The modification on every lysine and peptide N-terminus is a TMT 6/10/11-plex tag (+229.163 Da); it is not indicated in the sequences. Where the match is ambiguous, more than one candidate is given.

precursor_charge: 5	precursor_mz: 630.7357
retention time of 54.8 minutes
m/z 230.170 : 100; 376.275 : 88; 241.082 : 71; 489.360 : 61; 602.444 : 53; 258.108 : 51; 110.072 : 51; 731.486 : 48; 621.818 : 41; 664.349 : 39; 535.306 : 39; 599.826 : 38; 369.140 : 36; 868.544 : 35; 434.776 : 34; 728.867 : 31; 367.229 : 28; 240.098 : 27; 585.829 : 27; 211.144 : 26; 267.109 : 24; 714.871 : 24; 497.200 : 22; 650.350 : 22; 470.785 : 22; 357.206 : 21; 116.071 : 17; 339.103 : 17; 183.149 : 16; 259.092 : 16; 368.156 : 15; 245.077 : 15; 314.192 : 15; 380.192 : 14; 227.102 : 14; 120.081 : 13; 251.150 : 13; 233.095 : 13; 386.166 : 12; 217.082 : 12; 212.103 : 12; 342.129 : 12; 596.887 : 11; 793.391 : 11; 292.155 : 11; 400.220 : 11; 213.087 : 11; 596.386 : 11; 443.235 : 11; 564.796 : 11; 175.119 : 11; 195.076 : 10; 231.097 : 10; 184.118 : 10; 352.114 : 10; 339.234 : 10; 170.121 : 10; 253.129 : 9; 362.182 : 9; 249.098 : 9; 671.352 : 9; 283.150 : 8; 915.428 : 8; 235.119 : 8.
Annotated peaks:
  376.275 y1 +K
  489.360 y2 +I
  602.444 y3 +I
  731.486 y4 +E
  868.544 y5 +H
  434.776 y5²⁺
  596.386 y8²⁺ +PLI
  367.229 b1 +H
  184.118 b1²⁺
  292.155 b3²⁺ +SE
  470.785 b4²⁺ +K
  314.192 b4³⁺
  535.306 b5²⁺ +E
  357.206 b5³⁺
  599.826 b6²⁺ +E
  400.220 b6³⁺
  664.349 b7²⁺ +E
  443.235 b7³⁺
  728.867 b8²⁺ +E
  793.391 b9²⁺ +E
  915.428 b11²⁺ +ED
  283.150 b3-H2O²⁺
  339.234 a1
  183.149 int. PL-CO
  211.144 int. PL
  217.082 int. SE
  227.102 int. EP
  231.097 int. EE-CO
  241.082 int. EE-H2O
  245.077 int. ED
  249.098 int. HE-H2O
  251.150 int. IH
  259.092 int. EE
  267.109 int. HE
  342.129 int. DEP
  362.182 int. IHE-H2O
  380.192 int. IHE
  110.072 H immonium
  230.170 whole tag
  596.887 y8²⁺ M+1
Ranking:
#1 HSEKEEEEEEDEPLIHEIIK, probability 99%
Precursor error: +1.2 ppm
Share of listed intensity explained: 71%
Bond coverage: 15 of 19
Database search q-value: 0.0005
Protein: Cupin type-1 domain-containing protein (KIW84_061704, A0A9D4W4Y0)
Protein positions: 330-349
Species: Pisum sativum
Precursor neutral mass: 3148.642 Da
Order not shown by the fragments: S2-E3, E10-D11, P13-I15

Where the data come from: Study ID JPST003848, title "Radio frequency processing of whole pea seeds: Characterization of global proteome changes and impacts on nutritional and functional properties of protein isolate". Sample source (organism): Lathyrus oleraceus subsp. oleraceus. The sample: material: seed protein isolate. Digestion: trypsin. Instrument: Q Exactive, HCD.